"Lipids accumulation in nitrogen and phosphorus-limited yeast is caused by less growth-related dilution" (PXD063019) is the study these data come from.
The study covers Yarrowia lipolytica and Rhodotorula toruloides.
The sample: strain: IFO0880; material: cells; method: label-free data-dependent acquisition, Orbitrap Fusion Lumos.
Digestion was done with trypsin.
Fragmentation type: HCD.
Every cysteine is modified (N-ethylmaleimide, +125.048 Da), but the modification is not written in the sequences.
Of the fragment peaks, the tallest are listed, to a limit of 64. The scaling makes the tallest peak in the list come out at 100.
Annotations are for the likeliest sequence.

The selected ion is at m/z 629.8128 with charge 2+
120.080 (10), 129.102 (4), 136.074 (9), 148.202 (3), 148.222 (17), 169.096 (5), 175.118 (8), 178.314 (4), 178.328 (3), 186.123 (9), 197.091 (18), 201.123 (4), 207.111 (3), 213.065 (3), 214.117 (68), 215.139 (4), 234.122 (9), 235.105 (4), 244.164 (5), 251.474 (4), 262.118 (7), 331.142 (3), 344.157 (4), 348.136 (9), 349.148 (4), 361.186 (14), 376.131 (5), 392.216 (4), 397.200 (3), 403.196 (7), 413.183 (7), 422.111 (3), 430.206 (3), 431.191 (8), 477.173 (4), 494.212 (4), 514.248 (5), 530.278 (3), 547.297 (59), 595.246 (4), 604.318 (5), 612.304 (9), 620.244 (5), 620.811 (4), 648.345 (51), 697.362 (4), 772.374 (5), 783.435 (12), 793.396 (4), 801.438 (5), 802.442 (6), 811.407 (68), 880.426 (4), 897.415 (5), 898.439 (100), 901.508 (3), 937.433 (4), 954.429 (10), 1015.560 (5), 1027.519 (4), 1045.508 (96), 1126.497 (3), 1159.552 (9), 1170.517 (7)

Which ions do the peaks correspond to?
120.080  imm(F)
136.074  imm(Y)
175.118  y1
186.123  a2
197.091  b2-NH3
207.111  int(FS-CO)
214.117  b2
234.122  int(NF-CO)
235.105  int(FS)
262.118  int(NF)
331.142  int(NFS-H2O)
344.157  b3-NH3
349.148  int(NFS)
361.186  b3
397.200  y6-H2O++
430.206  b4-H2O
431.191  b4-NH3
514.248  y8-H2O++
547.297  y4
620.811  precursor-H2O++
648.345  y5
793.396  y6-H2O
811.407  y6
880.426  y7-H2O
898.439  y7
1045.508  y8
1159.552  y9

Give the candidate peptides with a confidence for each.
VNFSYTPFQR
Posterior probability: 0.99

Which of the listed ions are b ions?
b2 and b3.